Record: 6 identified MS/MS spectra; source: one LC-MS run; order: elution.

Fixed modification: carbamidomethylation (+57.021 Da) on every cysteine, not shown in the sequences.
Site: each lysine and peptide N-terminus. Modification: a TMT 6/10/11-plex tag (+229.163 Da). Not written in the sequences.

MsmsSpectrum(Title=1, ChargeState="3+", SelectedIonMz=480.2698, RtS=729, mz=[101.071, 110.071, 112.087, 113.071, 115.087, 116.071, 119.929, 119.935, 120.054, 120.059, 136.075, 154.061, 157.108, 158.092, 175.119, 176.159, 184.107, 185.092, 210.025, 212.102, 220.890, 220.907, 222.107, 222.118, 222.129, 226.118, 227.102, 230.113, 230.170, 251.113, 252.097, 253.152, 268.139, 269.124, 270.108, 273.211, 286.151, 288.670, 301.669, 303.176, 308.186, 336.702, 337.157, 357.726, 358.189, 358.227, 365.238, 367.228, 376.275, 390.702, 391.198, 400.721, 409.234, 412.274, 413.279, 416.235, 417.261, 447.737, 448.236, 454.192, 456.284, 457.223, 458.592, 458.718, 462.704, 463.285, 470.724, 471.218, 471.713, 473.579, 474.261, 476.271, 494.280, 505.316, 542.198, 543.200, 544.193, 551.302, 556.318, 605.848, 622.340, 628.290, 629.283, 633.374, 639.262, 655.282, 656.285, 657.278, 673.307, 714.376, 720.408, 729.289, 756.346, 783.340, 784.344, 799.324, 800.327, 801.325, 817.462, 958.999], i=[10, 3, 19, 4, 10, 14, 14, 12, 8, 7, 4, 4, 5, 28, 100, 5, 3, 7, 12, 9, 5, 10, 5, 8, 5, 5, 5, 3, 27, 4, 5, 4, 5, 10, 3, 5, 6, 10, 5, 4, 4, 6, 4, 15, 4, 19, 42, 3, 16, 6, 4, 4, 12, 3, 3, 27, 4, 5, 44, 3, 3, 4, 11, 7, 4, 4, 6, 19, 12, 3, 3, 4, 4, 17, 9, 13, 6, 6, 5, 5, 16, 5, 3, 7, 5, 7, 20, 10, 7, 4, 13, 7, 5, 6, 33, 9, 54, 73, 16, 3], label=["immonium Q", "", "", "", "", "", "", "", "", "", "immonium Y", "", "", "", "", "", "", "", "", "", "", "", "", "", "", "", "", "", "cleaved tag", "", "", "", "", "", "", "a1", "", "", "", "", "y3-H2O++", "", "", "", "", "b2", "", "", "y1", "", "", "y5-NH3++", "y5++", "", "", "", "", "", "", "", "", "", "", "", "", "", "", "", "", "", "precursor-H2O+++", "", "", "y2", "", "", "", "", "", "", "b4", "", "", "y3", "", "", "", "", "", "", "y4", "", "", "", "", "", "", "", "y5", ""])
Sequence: AGTYPSQEK [fairly high]
Source protein: C4-dicarboxylate ABC transporter substrate-binding protein (DQK91_12090, A0A6P1ZIV7)
Location: 247-255
Species: Oceanidesulfovibrio marinus
Measured neutral mass: 1437.788 Da

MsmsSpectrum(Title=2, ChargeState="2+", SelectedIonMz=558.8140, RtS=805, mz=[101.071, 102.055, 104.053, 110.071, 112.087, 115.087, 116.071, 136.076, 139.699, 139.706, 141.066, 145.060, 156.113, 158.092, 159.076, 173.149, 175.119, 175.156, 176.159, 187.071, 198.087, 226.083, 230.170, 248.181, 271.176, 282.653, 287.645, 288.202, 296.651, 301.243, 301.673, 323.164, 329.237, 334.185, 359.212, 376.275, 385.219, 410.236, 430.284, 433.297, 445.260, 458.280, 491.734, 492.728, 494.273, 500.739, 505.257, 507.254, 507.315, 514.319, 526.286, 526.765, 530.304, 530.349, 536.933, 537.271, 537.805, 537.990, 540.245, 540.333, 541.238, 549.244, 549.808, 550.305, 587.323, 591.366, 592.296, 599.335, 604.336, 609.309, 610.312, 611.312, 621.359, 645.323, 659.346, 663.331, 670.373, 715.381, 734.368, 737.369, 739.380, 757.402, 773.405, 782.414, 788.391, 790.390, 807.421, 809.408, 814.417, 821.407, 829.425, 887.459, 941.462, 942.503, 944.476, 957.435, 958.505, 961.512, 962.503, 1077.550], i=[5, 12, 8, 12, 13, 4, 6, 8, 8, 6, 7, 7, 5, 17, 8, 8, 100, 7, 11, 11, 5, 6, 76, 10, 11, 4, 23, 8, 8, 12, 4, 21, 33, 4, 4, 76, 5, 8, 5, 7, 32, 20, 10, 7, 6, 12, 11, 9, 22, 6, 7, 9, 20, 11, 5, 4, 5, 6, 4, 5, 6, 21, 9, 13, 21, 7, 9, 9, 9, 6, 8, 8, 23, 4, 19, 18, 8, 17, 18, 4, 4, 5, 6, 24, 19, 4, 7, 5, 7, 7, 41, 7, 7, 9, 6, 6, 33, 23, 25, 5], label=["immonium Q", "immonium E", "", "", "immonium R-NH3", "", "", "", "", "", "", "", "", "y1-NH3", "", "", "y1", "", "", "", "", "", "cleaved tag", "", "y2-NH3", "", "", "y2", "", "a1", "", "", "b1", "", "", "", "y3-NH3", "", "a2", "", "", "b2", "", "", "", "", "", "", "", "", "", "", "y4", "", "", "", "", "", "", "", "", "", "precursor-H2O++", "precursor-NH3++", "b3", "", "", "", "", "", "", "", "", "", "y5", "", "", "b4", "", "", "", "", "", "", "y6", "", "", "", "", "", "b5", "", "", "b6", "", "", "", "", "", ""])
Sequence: VEEQNIR [high]
Source protein: 4Fe-4S dicluster domain-containing protein (DQK91_21730, A0A6P1ZAH7)
Location: 309-315
Species: Oceanidesulfovibrio marinus
Measured neutral mass: 1115.613 Da

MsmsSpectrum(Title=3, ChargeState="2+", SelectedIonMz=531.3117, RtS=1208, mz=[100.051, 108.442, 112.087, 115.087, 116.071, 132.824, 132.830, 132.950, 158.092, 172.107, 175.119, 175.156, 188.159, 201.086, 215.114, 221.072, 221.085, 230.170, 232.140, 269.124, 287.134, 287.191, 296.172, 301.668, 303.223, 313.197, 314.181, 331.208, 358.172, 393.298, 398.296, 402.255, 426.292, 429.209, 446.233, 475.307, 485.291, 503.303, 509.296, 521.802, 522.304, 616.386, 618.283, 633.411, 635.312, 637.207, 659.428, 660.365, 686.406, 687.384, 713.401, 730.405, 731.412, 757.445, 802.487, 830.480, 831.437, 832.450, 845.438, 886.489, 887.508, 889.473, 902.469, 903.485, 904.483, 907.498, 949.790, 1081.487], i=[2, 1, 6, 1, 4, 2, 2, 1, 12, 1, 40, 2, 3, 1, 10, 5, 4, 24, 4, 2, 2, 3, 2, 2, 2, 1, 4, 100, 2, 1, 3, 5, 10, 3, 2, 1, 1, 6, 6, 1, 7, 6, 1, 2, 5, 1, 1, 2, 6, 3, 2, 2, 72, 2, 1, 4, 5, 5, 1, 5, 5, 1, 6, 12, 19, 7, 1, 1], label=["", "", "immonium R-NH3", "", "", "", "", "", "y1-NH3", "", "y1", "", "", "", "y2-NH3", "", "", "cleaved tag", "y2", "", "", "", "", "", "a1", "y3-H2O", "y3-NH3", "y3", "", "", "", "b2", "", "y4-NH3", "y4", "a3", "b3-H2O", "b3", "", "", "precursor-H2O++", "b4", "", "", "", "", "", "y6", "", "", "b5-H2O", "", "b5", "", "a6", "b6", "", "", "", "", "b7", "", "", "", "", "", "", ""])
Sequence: TATLDVGR [fairly high]
Source protein: Exopolyphosphatase (DQK91_06970, A0A6P1ZKI2)
Location: 260-267
Species: Oceanidesulfovibrio marinus
Measured neutral mass: 1060.609 Da

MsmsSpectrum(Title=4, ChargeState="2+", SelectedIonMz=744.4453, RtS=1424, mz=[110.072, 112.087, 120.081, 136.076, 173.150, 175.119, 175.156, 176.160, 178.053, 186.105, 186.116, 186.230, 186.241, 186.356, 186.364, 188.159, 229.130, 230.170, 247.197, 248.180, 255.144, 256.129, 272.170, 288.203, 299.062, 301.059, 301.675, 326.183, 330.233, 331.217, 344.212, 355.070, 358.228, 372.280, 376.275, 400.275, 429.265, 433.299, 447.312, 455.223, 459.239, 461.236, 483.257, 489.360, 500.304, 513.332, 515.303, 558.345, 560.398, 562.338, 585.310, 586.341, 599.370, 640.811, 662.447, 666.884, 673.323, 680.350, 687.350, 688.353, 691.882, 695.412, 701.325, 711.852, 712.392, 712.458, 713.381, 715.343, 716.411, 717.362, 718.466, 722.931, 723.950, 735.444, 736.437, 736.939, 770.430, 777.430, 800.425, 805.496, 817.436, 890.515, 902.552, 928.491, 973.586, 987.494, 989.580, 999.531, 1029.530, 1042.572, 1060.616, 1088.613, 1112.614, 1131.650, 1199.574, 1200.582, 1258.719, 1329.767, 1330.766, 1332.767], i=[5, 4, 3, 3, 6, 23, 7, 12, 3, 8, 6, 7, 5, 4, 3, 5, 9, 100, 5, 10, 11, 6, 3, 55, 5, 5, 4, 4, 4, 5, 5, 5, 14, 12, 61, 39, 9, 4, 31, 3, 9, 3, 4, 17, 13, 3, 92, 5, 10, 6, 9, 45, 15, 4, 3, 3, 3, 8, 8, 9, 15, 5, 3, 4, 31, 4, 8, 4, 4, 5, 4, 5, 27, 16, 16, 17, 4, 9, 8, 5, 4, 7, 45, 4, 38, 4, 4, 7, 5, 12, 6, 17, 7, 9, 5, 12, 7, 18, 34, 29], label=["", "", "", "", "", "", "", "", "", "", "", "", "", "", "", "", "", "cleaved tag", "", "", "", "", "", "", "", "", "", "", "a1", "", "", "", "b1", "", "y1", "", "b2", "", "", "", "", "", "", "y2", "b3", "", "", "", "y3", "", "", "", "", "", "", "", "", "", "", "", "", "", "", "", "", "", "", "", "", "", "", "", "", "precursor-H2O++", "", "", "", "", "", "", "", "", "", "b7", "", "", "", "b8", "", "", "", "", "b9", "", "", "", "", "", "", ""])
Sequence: QAALEADALK [fairly high]
Measured neutral mass: 1486.876 Da

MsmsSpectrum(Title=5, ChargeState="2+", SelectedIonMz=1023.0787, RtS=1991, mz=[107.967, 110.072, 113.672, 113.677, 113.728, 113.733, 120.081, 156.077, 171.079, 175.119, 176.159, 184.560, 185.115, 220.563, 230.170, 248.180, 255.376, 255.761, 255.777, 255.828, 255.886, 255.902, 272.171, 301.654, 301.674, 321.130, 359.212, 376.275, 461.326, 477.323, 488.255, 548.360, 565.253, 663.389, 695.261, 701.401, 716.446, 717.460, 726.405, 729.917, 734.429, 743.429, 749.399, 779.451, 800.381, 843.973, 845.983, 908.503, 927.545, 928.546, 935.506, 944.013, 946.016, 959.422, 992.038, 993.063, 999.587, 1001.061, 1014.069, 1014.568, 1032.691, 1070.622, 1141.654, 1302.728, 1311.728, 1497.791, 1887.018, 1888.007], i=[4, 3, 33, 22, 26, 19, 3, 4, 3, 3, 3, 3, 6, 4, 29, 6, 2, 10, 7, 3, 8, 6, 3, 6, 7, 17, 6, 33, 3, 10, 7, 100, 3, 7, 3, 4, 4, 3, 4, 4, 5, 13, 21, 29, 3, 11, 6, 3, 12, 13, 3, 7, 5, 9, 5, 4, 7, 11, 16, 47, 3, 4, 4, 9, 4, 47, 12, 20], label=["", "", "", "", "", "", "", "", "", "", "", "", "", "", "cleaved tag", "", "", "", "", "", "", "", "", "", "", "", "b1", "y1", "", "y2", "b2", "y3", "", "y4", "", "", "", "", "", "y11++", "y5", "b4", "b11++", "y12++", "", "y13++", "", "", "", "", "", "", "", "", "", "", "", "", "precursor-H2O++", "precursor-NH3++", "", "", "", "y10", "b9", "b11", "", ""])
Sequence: EEVRPMLQVADATK [high]
Source protein: SAM-dependent methyltransferase (DQK91_07725, A0A6P1ZKL2)
Location: 116-129
Species: Oceanidesulfovibrio marinus
Measured neutral mass: 2044.143 Da

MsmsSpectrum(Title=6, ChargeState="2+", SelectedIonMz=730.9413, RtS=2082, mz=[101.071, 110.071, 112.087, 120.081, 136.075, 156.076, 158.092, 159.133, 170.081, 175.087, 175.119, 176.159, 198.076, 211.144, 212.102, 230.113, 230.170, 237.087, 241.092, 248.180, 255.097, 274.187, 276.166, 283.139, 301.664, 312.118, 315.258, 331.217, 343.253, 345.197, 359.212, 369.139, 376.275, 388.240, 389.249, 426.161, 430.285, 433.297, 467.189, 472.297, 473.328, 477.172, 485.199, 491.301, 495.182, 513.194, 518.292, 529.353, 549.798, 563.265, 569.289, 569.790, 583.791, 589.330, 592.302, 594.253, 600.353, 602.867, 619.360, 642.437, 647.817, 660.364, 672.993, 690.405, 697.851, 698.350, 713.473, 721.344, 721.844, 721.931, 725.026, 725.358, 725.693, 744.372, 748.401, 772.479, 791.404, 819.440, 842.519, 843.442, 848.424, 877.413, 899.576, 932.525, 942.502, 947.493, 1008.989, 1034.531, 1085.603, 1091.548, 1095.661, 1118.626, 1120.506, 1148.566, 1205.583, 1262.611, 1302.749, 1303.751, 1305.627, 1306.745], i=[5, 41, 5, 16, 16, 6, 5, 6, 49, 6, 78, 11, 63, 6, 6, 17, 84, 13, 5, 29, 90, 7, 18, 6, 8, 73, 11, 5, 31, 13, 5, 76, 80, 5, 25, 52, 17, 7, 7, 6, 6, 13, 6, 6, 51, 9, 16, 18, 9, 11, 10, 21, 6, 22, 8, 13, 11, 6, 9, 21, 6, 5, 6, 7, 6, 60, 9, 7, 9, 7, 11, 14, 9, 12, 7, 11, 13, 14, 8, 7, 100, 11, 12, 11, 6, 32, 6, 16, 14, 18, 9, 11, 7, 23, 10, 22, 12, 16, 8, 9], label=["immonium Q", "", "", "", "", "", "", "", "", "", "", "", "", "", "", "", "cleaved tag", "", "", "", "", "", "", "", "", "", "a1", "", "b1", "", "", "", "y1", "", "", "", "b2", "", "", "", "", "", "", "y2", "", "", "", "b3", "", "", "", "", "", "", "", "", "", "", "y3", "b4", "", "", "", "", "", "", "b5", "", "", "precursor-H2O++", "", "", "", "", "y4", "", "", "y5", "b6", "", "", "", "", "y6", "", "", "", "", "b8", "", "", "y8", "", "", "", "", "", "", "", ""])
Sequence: LSVIAEQDK [fairly high]
Source protein: HAMP domain-containing protein (DQK91_15310, A0A6P1ZFS9)
Location: 301-309
Species: Oceanidesulfovibrio marinus
Measured neutral mass: 1459.868 Da

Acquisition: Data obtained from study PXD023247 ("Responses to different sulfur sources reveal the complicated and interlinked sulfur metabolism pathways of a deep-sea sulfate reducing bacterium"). Species: Oceanidesulfovibrio marinus. A sulfate-reducing bacterium isolated from deep-sea cold seep sediment was grown in sulfate-reducing medium with different added sulfur sources (sulfate, thiosulfate, sulfite, sulfide) or incubated in situ at a cold seep versus the laboratory, and its proteome was compared by TMT-labelled quantitative proteomics. The runs are high-pH reverse-phase fractions of a pooled TMT-labelled peptide mixture. Recorded for this sample: run type: fraction series; strain: CS1; material: cells. Peptides were produced with trypsin as the protease. Fragmentation was carried out by HCD, with Q Exactive Plus as the instrument.